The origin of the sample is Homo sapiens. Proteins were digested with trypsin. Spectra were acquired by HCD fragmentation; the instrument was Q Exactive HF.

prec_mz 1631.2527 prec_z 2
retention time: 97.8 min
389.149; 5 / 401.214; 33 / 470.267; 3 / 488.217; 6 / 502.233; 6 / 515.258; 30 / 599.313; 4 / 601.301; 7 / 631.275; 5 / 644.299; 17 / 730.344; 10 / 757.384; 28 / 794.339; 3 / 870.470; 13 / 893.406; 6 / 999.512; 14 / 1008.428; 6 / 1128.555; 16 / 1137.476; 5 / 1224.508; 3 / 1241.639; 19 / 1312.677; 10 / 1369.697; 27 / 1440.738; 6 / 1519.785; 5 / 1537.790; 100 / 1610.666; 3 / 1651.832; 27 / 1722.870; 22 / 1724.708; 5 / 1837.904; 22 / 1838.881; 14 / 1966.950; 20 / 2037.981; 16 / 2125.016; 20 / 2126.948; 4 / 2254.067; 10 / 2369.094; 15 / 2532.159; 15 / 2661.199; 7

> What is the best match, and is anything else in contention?
  MAVDALEYDESAEDANPAGALEEILENPER (prob. 99%)

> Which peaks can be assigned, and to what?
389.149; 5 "none" / 401.214; 33 "y3" / 470.267; 3 "none" / 488.217; 6 "b5" / 502.233; 6 "none" / 515.258; 30 "y4" / 599.313; 4 "none" / 601.301; 7 "b6" / 631.275; 5 "none" / 644.299; 17 "y5" / 730.344; 10 "b7" / 757.384; 28 "y6" / 794.339; 3 "none" / 870.470; 13 "y7" / 893.406; 6 "b8" / 999.512; 14 "y8" / 1008.428; 6 "b9" / 1128.555; 16 "y9" / 1137.476; 5 "b10" / 1224.508; 3 "b11" / 1241.639; 19 "y10" / 1312.677; 10 "y11" / 1369.697; 27 "y12" / 1440.738; 6 "y13" / 1519.785; 5 "y14-H2O" / 1537.790; 100 "y14" / 1610.666; 3 "b15" / 1651.832; 27 "y15" / 1722.870; 22 "y16" / 1724.708; 5 "b16" / 1837.904; 22 "y17" / 1838.881; 14 "none" / 1966.950; 20 "y18" / 2037.981; 16 "y19" / 2125.016; 20 "y20" / 2126.948; 4 "none" / 2254.067; 10 "y21" / 2369.094; 15 "y22" / 2532.159; 15 "y23" / 2661.199; 7 "y24"